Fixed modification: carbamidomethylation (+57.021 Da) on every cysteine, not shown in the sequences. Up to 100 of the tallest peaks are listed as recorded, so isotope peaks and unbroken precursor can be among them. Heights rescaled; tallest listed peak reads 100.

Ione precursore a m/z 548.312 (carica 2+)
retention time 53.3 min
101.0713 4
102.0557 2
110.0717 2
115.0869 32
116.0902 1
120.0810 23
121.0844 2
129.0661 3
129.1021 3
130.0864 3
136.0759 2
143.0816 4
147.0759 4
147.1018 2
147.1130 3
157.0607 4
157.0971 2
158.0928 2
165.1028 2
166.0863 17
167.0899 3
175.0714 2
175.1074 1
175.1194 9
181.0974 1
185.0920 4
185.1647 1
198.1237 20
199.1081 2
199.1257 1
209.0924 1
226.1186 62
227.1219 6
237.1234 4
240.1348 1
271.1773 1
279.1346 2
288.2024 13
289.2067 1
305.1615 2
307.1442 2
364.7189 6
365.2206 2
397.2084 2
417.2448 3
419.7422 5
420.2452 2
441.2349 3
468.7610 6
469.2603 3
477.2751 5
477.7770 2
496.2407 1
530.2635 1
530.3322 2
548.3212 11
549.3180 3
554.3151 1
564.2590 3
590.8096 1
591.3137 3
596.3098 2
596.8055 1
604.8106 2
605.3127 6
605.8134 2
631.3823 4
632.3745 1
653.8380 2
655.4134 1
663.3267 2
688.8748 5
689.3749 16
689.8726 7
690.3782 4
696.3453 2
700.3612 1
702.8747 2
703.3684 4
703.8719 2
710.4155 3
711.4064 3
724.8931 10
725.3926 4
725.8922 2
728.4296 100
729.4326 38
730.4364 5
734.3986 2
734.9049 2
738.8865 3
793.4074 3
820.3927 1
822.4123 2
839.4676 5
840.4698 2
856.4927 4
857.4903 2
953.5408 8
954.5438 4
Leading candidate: AAPQPTLELR
Match confidence: confident, 99%
Mods: none; Share of listed intensity explained: 65%; Order taken from the database: none
Assignments: 101.0713 [imm(Q)], 102.0557 [imm(E)], 115.0869 [a2], 116.0902 [a2 iso1], 143.0816 [b2], 158.0928 [y1-NH3], 175.1194 [y1], 181.0974 [int. PT-H2O], 198.1237 [int. PQ-CO], 199.1081 [int. PT], 199.1257 [int. PQ-CO iso1], 226.1186 [int. PQ], 227.1219 [int. PQ iso1], 240.1348 [b3], 271.1773 [y2-NH3], 288.2024 [y2], 289.2067 [y2 iso1], 364.7189 [y6 2+], 365.2206 [y6 2+ iso1], 417.2448 [y3], 419.7422 [y7-H2O 2+], 420.2452 [y7-H2O 2+ iso1], 441.2349 [int. PTLE], 468.7610 [y8-NH3 2+], 469.2603 [y8-NH3 2+ iso1], 477.2751 [y8 2+], 477.7770 [y8 2+ iso1], 530.3322 [y4], 554.3151 [int. PTLEL], 631.3823 [y5], 710.4155 [y6-H2O], 711.4064 [y6-NH3], 728.4296 [y6], 729.4326 [y6 iso1], 730.4364 [y6 iso2], 839.4676 [y7-NH3], 840.4698 [y7-NH3 iso1], 856.4927 [y7], 857.4903 [y7 iso1], 953.5408 [y8], 954.5438 [y8 iso1]

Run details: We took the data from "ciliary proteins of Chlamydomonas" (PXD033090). The sample was sourced from Chlamydomonas reinhardtii. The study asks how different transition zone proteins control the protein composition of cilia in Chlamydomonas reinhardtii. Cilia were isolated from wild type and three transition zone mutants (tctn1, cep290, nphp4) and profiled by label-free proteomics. Sample details: strain: 21gr (CC-1690, mt+); genotype: wild type; material: cilia. Enzyme used for proteolysis: trypsin. Tandem mass spectra were obtained on Q Exactive HF by means of HCD fragmentation.